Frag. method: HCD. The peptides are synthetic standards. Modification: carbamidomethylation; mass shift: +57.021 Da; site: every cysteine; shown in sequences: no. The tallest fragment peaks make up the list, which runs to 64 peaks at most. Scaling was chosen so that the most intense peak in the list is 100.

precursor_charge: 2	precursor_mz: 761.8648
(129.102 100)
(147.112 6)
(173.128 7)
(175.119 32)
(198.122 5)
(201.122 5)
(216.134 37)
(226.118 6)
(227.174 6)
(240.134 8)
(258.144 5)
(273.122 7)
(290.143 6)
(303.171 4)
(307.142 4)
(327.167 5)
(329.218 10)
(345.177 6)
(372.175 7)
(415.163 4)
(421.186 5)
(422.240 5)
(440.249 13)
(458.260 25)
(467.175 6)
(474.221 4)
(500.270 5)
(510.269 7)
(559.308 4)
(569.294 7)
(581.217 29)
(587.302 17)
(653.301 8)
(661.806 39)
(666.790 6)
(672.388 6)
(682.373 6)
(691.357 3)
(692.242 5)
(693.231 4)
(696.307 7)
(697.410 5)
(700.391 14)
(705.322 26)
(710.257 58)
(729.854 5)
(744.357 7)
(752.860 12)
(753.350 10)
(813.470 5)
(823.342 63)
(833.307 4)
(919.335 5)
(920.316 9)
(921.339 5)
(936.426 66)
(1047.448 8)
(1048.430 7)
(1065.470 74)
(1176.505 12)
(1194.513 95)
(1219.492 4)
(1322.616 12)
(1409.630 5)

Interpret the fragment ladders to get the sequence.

The precursor at m/z 761.8648 with charge 2+ has a neutral mass of 1521.715 Da.

The y series goes from the C-terminus, and its starting value is water plus a proton (19.018):
y1 175.119: +156.101 = R
y2 290.143: +115.024 = D
y3 421.186: +131.043 = M
y4 581.217: +160.031 = C(+57.02)
y5 710.257: +129.040 = E
y6 823.342: +113.085 = L/I
y7 936.426: +113.084 = L/I
y8 1065.470: +129.044 = E
y9 1194.513: +129.043 = E
y10 1322.616: +128.103 = K
y11 1409.630: +87.014 = S
Taking the last y ion from MH+ leaves 113.09 = L/I

Reading from the N-terminal end, the b series starts at a proton (1.007):
b2 201.122: +200.115 = a gap, perhaps L/I + S, or T + V
b3 329.218: +128.096 = K
b4 458.260: +129.042 = E
b5 587.302: +129.042 = E
b6 700.391: +113.089 = L/I
b7 813.470: +113.079 = L/I

LSKEELIECMDR matches; calculated mass 1521.717 Da. Note that the steps do not separate L from I.

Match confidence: 0.99
Peak labels: {"175.119": "y1 +R", "290.143": "y2 +D", "421.186": "y3 +M", "581.217": "y4 +C", "710.257": "y5 +E", "823.342": "y6 +I", "936.426": "y7 +L", "1065.470": "y8 +E", "1194.513": "y9 +E", "1322.616": "y10 +K", "661.806": "y10++", "1409.630": "y11 +S", "705.322": "y11++", "201.122": "b2 +LS", "329.218": "b3 +K", "458.260": "b4 +E", "587.302": "b5 +E", "700.391": "b6 +L", "813.470": "b7 +I", "273.122": "y2-NH3", "692.242": "y5-H2O", "693.231": "y5-NH3", "1047.448": "y8-H2O", "1176.505": "y9-H2O", "440.249": "b4-H2O", "569.294": "b5-H2O", "682.373": "b6-H2O", "173.128": "a2", "559.308": "a5", "672.388": "a6", "752.860": "parent-H2O++", "753.350": "parent-NH3++", "198.122": "int. SK-H2O", "216.134": "int. SK", "227.174": "int. LI", "240.134": "int. KE-H2O", "258.144": "int. KE", "327.167": "int. SKE-H2O", "345.177": "int. SKE", "372.175": "int. EEL", "474.221": "int. SKEE", "500.270": "int. KEEL"}